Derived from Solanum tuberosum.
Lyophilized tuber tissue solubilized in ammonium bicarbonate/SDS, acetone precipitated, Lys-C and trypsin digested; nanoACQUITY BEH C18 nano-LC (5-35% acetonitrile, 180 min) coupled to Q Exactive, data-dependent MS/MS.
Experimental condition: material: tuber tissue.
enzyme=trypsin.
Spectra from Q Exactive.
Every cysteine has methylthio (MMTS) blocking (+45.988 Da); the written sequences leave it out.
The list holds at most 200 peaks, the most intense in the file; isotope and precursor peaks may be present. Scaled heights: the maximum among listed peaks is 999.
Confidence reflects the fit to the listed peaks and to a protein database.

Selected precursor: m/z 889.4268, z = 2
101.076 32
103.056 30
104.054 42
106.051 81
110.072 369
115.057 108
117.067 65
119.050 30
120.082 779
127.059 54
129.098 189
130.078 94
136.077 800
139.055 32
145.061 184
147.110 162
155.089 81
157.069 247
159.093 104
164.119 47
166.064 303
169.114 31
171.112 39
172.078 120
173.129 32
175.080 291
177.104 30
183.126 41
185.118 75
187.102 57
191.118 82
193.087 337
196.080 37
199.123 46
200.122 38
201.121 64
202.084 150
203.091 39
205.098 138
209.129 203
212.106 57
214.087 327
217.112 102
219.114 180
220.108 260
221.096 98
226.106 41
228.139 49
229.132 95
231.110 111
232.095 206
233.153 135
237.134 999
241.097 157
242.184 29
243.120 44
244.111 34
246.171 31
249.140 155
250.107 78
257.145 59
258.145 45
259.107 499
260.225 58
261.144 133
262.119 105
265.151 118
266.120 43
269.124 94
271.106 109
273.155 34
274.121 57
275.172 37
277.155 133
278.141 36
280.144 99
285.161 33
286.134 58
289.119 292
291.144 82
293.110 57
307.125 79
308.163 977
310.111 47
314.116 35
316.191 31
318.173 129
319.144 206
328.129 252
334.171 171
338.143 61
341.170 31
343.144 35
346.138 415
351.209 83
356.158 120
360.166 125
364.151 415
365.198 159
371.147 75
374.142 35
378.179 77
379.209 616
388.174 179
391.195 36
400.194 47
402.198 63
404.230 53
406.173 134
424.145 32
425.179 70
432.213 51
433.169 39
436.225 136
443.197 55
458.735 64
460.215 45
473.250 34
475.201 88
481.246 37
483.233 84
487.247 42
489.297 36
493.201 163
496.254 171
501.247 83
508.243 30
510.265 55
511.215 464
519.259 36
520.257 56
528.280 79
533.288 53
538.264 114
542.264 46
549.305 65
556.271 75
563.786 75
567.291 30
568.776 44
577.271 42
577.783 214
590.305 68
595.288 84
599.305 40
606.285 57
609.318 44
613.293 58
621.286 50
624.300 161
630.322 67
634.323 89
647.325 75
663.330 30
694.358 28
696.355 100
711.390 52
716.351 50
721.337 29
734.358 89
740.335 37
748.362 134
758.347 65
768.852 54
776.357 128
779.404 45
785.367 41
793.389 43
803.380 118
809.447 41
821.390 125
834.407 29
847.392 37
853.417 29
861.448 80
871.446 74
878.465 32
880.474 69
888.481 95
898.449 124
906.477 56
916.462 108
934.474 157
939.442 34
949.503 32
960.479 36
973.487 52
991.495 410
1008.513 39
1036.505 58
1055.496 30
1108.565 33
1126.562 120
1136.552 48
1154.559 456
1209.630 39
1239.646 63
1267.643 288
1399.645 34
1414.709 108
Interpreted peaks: 106.051 = y(1), 307.125 = y(4), 511.215 = y(6), 624.300 = y(7), 1399.645 = y(16), 237.134 = b(2), 379.209 = b(4), 533.288 = b(6), 590.305 = b(7), 647.325 = b(8), 734.358 = b(9), 821.390 = b(10), 934.474 = b(11), 991.495 = b(12), 496.254 = b(12)²⁺, 1154.559 = b(13), 577.783 = b(13)²⁺, 1267.643 = b(14), 634.323 = b(14)²⁺, 1414.709 = b(15), 793.389 = b(18)²⁺, 232.095 = y(3)-H2O, 346.138 = y(5)-H2O, 493.201 = y(6)-H2O, 606.285 = y(7)-H2O, 716.351 = b(9)-H2O, 803.380 = b(10)-H2O, 402.198 = b(10)-H2O²⁺, 916.462 = b(11)-H2O, 458.735 = b(11)-H2O²⁺, 973.487 = b(12)-H2O, 487.247 = b(12)-H2O²⁺, 1136.552 = b(13)-H2O, 568.776 = b(13)-H2O²⁺, 906.477 = a(11), 1126.562 = a(13), 1239.646 = a(14), 117.067 = internal GS-CO, 145.061 = internal GS, 171.112 = internal LG, 177.104 = internal FG-CO, 202.084 = internal GGS, 205.098 = internal FG, 258.145 = internal SLG, 262.119 = internal FGG, 269.124 = internal PGGG, 277.155 = internal YL, 356.158 = internal PGGGS, 481.246 = internal GYLF, 110.072 = immonium H, 120.082 = immonium F, 136.077 = immonium Y
Candidate peptides:
* VHAAPGGGSSLGYLFGGGSS, very strong
Mods: none; Monoisotopic mass: 1776.8431 Da; Error: -2.3 ppm; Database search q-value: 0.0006; Source protein: SP1L (KY290_003757, A0ABQ7WTV0); Location: 89-108; Neutral mass: 1776.839 Da